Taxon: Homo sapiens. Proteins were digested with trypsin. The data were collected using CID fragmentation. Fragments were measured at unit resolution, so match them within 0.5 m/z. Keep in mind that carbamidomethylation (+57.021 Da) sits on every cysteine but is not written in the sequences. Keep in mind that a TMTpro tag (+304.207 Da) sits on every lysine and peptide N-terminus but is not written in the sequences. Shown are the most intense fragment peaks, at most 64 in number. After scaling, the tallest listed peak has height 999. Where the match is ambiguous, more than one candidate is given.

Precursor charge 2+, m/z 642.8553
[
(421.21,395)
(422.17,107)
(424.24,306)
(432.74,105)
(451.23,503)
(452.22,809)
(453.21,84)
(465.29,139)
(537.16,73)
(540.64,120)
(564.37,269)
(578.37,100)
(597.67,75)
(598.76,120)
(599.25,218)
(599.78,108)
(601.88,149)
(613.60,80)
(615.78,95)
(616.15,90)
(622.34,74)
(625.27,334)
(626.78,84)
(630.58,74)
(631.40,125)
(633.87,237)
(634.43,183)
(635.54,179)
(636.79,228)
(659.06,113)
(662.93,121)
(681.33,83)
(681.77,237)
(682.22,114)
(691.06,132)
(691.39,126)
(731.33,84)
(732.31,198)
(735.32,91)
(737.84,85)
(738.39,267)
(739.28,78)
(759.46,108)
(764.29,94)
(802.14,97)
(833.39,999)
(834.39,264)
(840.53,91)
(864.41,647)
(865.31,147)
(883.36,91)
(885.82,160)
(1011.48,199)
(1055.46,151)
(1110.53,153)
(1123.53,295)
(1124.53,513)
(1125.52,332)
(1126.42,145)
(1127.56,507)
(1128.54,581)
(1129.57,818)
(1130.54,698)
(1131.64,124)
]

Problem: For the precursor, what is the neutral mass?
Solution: 1283.696 Da, the result of (m/z minus 1.00728) times 2.

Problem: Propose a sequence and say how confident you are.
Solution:
1. FPWEFVR	85%

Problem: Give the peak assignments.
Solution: 421.21: y3; 833.39: y6; 452.22: b1; 735.32: b3; 864.41: b4; 1011.48: b5; 1110.53: b6; 424.24: a1; 633.87: precursor-H2O++; 422.17: y3 iso1; 453.21: b1 iso1; 834.39: y6 iso1; 865.31: b4 iso1